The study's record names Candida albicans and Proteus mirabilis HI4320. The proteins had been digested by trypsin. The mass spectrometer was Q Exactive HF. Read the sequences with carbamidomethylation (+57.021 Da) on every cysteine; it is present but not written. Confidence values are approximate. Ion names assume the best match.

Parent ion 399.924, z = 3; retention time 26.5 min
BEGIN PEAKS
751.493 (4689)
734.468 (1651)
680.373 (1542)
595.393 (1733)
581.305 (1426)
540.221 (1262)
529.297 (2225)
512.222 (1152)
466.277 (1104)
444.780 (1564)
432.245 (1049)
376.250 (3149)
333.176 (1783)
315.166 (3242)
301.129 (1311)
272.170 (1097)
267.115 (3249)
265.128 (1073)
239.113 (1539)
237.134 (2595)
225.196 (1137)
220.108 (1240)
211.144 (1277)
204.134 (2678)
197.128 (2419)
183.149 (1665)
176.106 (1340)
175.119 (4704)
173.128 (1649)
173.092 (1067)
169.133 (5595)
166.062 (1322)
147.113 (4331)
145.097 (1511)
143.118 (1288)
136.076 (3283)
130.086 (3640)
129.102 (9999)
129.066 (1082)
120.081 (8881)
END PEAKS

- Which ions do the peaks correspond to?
  175.12 [y1]; 751.49 [y6]; 376.25 [y6^2]; 183.15 [a2]; 734.47 [y6-17]; 444.78 [y7^2]; 211.14 [b2]; 272.17 [y2]

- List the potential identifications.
  IPVHPIIRPR (confident)

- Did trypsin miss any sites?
  Missed cleavages: none.

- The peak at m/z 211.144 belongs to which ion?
  It is b2 at m/z 211.144: the first 2 residues (IP), charge 1+.

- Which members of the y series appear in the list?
  y1, y2, y6 and y7.